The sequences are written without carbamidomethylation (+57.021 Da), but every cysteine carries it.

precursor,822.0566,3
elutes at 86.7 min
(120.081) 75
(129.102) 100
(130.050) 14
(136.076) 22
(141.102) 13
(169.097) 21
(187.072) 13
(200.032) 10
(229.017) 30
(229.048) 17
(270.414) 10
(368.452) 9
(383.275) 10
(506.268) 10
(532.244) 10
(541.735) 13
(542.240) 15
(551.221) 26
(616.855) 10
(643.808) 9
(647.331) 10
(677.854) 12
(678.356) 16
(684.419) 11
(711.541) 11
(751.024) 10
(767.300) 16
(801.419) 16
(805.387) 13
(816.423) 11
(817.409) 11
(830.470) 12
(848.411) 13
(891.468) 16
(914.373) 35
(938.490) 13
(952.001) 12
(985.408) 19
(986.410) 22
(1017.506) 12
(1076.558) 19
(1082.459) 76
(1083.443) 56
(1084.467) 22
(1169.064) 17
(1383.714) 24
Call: KLALEKYEEMFPAFTDSREC
Posterior probability: 0.90
Mods: only the fixed ones; Calculated monoisotopic mass: 2463.1450 Da; Error: +1.2 ppm; Intensity explained: 35%; Bond coverage: 5 of 19; Protein match: Beta-soluble NSF attachment protein (NAPB, Q9H115); Location: 222-241; Taxon: Homo sapiens; Precursor neutral mass: 2463.148 Da
Fragment ions:
(120.081) 75 <immonium F>
(129.102) 100 <none>
(130.050) 14 <none>
(136.076) 22 <immonium Y>
(141.102) 13 <none>
(169.097) 21 <none>
(187.072) 13 <none>
(200.032) 10 <none>
(229.017) 30 <none>
(229.048) 17 <none>
(270.414) 10 <none>
(368.452) 9 <none>
(383.275) 10 <none>
(506.268) 10 <none>
(532.244) 10 <PAFTD internal>
(541.735) 13 <y9++>
(542.240) 15 <y9++ isotope>
(551.221) 26 <y4>
(616.855) 10 <none>
(643.808) 9 <none>
(647.331) 10 <none>
(677.854) 12 <none>
(678.356) 16 <none>
(684.419) 11 <none>
(711.541) 11 <none>
(751.024) 10 <none>
(767.300) 16 <y6>
(801.419) 16 <none>
(805.387) 13 <none>
(816.423) 11 <none>
(817.409) 11 <none>
(830.470) 12 <none>
(848.411) 13 <none>
(891.468) 16 <none>
(914.373) 35 <y7>
(938.490) 13 <none>
(952.001) 12 <none>
(985.408) 19 <y8>
(986.410) 22 <y8 isotope>
(1017.506) 12 <none>
(1076.558) 19 <none>
(1082.459) 76 <y9>
(1083.443) 56 <none>
(1084.467) 22 <none>
(1169.064) 17 <none>
(1383.714) 24 <none>

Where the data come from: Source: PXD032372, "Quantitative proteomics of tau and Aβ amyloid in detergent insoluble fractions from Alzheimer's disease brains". This sample is of Homo sapiens origin. Conditions of this sample: material: frontal cortex; clinical group: Alzheimer's disease. Proteins were proteolysed with Lys-N. Mass spectrometer: Orbitrap Eclipse. Fragmentation method: HCD.